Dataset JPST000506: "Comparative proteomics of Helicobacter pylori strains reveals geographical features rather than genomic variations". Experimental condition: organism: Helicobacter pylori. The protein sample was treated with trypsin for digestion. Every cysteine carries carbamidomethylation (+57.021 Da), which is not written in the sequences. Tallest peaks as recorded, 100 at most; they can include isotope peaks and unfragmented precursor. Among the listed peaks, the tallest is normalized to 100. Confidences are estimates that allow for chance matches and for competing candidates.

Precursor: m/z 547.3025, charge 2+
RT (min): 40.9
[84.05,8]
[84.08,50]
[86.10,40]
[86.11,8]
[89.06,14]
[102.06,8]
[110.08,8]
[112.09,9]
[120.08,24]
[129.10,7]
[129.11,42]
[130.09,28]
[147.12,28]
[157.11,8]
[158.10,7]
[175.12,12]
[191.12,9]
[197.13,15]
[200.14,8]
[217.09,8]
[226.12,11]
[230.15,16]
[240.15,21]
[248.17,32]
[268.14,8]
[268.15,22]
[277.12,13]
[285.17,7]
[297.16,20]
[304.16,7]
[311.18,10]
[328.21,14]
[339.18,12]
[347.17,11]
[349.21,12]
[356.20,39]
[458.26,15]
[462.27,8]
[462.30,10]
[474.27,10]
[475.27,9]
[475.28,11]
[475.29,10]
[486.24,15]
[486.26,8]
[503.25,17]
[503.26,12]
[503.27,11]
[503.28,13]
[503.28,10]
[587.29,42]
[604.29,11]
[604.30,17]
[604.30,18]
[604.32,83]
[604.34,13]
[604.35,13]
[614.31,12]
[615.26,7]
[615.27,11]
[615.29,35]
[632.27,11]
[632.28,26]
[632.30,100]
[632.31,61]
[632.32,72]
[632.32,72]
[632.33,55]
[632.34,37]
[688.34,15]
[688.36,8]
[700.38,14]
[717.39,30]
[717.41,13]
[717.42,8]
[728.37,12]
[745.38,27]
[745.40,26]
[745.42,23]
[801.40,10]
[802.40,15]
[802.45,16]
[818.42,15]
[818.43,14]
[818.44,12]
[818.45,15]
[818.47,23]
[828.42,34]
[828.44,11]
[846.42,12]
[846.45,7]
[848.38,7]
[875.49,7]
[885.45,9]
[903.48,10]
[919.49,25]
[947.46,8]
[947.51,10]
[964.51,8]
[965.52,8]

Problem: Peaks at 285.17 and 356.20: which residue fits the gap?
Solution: Here the gap is 71.03, a match for alanine (A) with its residue mass of 71.04.

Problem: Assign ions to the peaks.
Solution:
120.08 → Imm-F
130.09 → y1-NH3
230.15 → y2-H2O
248.17 → y2
268.14 → b2-NH3
285.17 → b2
328.21 → a3
339.18 → b3-NH3
347.17 → internal QAF
349.21 → y3
356.20 → b3
462.30 → y4
475.28 → a4
503.27 → b4
614.31 → b5-H2O
615.29 → b5-NH3
632.32 → b5
717.41 → a6
728.37 → b6-NH3
745.40 → b6
828.44 → b7-H2O
846.45 → b7
919.49 → y8-H2O
947.51 → b8

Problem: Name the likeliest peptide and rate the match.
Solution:
- RQAFEITTK	0.99

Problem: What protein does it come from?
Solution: UDP-N-acetylglucosamine 1-carboxyvinyltransferase (murA, P56189, Helicobacter pylori), residues 292 to 300.

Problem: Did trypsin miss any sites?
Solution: Cleavage was missed after R1, for a total of 1.

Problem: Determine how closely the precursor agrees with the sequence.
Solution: With a calculated m/z of 547.3037, the error comes to -2.1 ppm.

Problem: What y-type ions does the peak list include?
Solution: y2, y3 and y4.